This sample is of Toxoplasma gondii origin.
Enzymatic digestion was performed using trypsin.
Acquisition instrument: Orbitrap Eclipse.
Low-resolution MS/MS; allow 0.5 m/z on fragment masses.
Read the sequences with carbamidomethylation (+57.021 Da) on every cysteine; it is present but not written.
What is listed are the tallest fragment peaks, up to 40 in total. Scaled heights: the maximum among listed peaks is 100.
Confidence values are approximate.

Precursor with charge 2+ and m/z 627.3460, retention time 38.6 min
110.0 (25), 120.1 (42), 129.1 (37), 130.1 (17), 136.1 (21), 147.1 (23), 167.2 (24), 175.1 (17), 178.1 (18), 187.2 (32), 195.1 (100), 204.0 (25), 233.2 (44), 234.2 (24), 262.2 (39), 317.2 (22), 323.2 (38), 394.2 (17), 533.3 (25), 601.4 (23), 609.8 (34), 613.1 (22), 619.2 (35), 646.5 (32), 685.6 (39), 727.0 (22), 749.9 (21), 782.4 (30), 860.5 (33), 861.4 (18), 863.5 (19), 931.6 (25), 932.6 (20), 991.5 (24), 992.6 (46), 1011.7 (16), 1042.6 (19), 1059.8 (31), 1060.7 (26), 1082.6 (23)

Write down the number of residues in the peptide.
12 residues long.

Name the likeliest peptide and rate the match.
GHQATLLSELGK - almost certain, 99%

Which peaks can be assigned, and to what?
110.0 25 imm H
120.1 42 unassigned
129.1 37 y1-H2O
130.1 17 unassigned
136.1 21 unassigned
147.1 23 y1
167.2 24 a2
175.1 17 unassigned
178.1 18 b2-NH3
187.2 32 y2-NH3
195.1 100 b2
204.0 25 y2
233.2 44 unassigned
234.2 24 unassigned
262.2 39 unassigned
317.2 22 y3
323.2 38 b3
394.2 17 b4
533.3 25 y5
601.4 23 unassigned
609.8 34 unassigned
613.1 22 unassigned
619.2 35 precursor-NH3++
646.5 32 y6
685.6 39 unassigned
727.0 22 unassigned
749.9 21 unassigned
782.4 30 unassigned
860.5 33 y8
861.4 18 y8 13C
863.5 19 unassigned
931.6 25 y9
932.6 20 unassigned
991.5 24 unassigned
992.6 46 unassigned
1011.7 16 unassigned
1042.6 19 y10-NH3
1059.8 31 y10
1060.7 26 y10 13C
1082.6 23 unassigned

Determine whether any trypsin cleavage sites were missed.
Count: 0.

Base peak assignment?
That's b2 at m/z 195.1, in other words the first 2 residues (GH), charge 1+.

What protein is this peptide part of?
B-box zinc finger domain-containing protein (TGME49_271880, S8EYN4), residues 332 to 343.